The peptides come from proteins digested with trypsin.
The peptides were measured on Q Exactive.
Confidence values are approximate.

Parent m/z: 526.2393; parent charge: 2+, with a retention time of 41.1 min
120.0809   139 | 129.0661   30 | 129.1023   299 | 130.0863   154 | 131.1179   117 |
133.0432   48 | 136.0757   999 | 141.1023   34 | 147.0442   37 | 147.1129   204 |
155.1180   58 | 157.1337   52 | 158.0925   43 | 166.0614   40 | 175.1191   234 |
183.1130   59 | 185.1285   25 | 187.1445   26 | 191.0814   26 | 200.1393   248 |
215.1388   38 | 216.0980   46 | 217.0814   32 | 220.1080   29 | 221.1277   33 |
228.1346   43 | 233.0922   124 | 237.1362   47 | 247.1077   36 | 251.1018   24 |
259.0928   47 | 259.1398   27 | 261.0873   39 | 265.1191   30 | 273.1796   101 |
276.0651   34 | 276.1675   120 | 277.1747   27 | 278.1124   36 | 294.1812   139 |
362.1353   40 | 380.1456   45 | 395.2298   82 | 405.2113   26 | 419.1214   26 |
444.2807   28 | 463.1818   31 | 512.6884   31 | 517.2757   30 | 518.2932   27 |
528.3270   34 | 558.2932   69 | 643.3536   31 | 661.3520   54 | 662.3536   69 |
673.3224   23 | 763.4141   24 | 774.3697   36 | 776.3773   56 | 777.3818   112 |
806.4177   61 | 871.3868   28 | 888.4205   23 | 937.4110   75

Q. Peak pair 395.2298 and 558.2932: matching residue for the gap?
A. The gap comes to 163.0634. The residue that fits is tyrosine (Y), residue mass 163.0633.

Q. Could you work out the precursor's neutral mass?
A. 1050.464 Da, obtained as 2 × (m/z − 1.00728).

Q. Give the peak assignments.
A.
y1 147.11
y2 294.18
y3 395.23
y4 558.29
y5 673.32
y6 774.37
y7 888.42
b2 278.11
y1-18 129.10
y1-17 130.09
y7-17 871.39
b2-17 261.09
b3-17 362.14
int. NT 216.10
int. TD 217.08
int. YT-18 247.11
int. YT 265.12
int. TDY 380.15
immonium F 120.08
immonium Y 136.08

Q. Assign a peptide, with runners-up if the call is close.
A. YNTDYTFK
How sure: 0.99

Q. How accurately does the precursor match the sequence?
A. The theoretical m/z is 526.2402, which gives an error of -1.7 ppm.

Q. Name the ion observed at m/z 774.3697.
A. m/z 774.3697 corresponds to y6, i.e. the last 6 residues (TDYTFK), charge 1+.

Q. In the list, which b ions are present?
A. b2.